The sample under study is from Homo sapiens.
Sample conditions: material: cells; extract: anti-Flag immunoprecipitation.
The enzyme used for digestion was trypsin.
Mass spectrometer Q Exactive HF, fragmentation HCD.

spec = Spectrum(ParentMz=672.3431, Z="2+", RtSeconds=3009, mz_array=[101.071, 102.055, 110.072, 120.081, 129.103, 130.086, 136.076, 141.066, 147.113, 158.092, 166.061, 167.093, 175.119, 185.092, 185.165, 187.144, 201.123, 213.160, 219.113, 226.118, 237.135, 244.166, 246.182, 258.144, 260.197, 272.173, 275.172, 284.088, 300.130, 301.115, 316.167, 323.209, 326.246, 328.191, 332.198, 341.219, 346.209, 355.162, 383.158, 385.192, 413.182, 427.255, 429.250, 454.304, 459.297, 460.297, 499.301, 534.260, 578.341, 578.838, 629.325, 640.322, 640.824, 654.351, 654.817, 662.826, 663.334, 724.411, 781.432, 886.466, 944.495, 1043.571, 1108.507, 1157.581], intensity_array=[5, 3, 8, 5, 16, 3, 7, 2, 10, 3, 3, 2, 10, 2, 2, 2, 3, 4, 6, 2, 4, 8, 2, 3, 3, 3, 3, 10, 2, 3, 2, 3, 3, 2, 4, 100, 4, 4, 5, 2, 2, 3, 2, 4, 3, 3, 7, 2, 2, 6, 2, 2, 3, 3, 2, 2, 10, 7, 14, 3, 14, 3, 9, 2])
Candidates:
#1 (+57.02)-QDVYGPQPQVR, 45%
#2 QD(+57.02)VYGPQPQVR, 30%
#3 none of these, 25%
Measured neutral mass: 1342.672 Da
Ions assigned (best match): 101.071: imm(Q) | 136.076: imm(Y) | 158.092: a1 | 175.119: y1 | 284.088: b2-NH3 | 301.115: b2 | 383.158: b3-NH3 | 499.301: y4 | 663.334: parent-H2O++ | 724.411: y6 | 781.432: y7 | 944.495: y8 | 1043.571: y9